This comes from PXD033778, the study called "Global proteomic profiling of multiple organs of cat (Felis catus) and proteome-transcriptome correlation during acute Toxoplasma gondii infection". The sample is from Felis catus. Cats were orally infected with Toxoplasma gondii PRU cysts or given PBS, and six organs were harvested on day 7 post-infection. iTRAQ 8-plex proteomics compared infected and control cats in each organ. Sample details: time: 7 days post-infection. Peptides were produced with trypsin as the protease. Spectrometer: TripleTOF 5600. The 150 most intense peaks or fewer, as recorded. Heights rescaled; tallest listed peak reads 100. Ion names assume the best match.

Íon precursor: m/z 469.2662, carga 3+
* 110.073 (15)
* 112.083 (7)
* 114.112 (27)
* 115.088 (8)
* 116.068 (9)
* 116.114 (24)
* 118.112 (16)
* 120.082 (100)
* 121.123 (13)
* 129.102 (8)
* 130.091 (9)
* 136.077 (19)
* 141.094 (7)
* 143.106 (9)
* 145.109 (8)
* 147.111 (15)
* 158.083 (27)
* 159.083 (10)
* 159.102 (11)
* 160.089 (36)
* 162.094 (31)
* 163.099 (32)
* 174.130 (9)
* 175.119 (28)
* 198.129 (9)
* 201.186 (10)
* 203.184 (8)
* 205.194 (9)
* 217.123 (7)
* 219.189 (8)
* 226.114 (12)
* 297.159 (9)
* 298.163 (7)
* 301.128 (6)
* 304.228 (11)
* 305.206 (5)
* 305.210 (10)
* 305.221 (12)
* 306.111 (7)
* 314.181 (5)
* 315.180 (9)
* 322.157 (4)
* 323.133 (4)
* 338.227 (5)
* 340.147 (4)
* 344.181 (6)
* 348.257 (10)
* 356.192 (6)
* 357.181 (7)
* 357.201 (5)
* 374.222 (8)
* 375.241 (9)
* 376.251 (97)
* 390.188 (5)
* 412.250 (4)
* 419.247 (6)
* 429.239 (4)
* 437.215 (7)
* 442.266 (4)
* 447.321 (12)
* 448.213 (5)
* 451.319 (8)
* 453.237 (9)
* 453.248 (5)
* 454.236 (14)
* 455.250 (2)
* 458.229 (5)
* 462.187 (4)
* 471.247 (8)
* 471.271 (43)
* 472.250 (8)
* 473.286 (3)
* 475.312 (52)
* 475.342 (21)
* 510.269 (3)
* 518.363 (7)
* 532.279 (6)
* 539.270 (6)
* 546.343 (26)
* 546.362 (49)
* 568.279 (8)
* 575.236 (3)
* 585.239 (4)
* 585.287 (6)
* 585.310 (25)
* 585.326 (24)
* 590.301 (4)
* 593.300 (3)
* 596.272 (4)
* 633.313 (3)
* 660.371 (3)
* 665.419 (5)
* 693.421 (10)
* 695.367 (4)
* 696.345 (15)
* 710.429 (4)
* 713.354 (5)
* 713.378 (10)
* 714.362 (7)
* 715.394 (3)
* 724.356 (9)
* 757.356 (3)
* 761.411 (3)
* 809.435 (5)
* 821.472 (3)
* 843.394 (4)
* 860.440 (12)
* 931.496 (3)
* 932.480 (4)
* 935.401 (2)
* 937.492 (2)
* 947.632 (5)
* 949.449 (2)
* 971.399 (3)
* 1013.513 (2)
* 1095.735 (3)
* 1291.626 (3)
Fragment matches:
175.12 y1+ +R
374.22 y3+ +QA
471.27 y4+ +P
585.31 y5+ +N
713.38 y6+ +Q
357.18 y6++
860.44 y7+ +F
376.25 b1+ +(+304.21)-A
475.31 b2+ +V
546.36 b3+ +A
693.42 b4+ +F
821.47 b5+ +Q
454.24 y4-NH3+
568.28 y5-NH3+
696.35 y6-NH3+
843.39 y7-NH3+
1013.51 y9-NH3+
348.26 a1+
447.32 a2+
518.36 a3+
297.16 PQA internal
114.11 reporter ion
116.11 reporter ion
118.11 reporter ion
Putative peptide: (+304.21)-AVAFQNPQAR, secure, 99%
Mods: an iTRAQ 8-plex tag on the N-terminus | Calculated mass: 1404.7781 Da | Error: -0.9 ppm | Matched intensity: 37% | Bonds covered: 8 of 9 | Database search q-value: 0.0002 | Protein: Ubiquinol-cytochrome c reductase core protein 2 (UQCRC2, A0ABI7YQ76) | Neutral mass: 1404.777 Da | Stretches of unproven order: Q8-A9